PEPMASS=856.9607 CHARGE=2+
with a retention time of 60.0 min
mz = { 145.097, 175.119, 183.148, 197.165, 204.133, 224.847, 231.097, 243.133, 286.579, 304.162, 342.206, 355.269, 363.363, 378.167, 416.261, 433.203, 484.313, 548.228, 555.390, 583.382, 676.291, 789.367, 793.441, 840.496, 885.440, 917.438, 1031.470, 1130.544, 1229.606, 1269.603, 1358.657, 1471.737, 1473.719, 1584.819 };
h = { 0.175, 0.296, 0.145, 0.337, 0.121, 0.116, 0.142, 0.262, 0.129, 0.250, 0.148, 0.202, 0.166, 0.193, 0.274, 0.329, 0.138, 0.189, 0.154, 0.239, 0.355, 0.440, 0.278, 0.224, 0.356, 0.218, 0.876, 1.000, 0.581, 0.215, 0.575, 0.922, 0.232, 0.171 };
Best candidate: KILEVVNQIQDEER
Match probability: 0.99
Precursor error: -2.1 ppm
Backbone bonds with an ion: 13 of 13
Protein's organism: Homo sapiens
Precursor neutral mass: 1711.907 Da
Residues the ladder does not order: none
Fragment ions: {"y1": 175.119, "y2": 304.162, "y3": 433.203, "y4": 548.228, "y5": 676.291, "y6": 789.367, "y7": 917.438, "y8": 1031.470, "y9": 1130.544, "y10": 1229.606, "y11": 1358.657, "y12": 1471.737, "y13": 1584.819, "b3": 355.269, "b4": 484.313, "b5": 583.382, "a5": 555.390, "LE internal": 243.133}

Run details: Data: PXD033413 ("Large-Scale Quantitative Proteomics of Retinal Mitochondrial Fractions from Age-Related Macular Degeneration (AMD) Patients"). The biological source of the sample is Homo sapiens. Digestion: trypsin. The instrument in this experiment was Orbitrap Fusion Lumos.